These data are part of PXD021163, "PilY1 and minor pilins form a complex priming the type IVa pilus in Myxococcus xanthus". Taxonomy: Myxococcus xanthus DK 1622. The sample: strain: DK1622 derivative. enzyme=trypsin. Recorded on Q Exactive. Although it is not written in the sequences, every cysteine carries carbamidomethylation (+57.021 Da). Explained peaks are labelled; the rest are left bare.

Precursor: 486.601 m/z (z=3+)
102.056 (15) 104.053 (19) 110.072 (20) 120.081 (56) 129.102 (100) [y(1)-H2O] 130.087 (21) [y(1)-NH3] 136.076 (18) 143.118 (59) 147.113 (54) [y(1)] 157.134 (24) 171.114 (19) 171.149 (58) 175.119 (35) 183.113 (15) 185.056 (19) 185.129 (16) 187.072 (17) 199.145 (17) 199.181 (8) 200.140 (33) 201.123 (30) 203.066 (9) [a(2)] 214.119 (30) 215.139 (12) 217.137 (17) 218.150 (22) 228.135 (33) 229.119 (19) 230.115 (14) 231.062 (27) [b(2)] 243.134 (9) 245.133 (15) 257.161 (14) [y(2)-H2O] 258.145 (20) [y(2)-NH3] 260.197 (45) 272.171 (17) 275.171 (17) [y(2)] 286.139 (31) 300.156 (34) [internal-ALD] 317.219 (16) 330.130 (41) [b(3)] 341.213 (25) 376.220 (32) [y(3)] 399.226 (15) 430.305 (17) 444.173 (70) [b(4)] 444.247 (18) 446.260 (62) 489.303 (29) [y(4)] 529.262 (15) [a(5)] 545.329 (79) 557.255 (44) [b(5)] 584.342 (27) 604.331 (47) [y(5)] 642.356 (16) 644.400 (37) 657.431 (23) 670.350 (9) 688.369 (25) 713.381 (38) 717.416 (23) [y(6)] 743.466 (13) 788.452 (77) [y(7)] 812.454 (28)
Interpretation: DDVNIIALDLTQK (99%)
Calculated monoisotopic mass: 1456.7773 Da; Share of listed intensity explained: 36%; From protein: Aminotransferase, class V (MXAN_5155, Q1D215); Residues: 348-360; Species: Myxococcus xanthus; Observed mass: 1456.781 Da
Likely also present: GIDKAVEVVVGELK, charge 3, m/z 485.95; its peaks: b(2) 171.114, y(2) 260.197, b(3) 286.139, y(4) 446.260, y(5) 545.329, b(6) 584.342, y(6) 644.400, b(7) 713.381, y(7) 743.466, b(8) 812.454